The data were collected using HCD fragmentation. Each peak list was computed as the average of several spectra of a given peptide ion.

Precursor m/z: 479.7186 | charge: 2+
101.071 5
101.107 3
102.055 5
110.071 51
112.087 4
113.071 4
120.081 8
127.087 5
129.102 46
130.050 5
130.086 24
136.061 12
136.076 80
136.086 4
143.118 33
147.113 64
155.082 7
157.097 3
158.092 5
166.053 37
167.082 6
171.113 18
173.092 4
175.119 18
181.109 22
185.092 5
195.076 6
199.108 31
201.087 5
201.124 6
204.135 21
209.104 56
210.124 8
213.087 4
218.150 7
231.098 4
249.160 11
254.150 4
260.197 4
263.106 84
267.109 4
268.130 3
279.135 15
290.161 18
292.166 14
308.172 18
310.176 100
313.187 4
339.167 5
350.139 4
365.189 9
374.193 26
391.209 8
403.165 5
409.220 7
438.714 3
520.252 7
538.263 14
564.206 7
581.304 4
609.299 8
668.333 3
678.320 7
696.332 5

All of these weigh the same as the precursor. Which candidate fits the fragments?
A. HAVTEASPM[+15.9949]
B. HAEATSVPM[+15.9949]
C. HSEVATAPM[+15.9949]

A

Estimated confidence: 99%
Fragment annotation:
y1 166.053
y2 263.106
y3 350.139
b2 209.104
b3 308.172
b4 409.220
b5 538.263
b6 609.299
b7 696.332
y2-CH4SO 199.108
y4-H2O 403.165
b3-H2O 290.161
b4-H2O 391.209
b5-H2O 520.252
b7-H2O 678.320
a2 181.109
a6 581.304
a7 668.333
imm. E 102.055
imm. H 110.071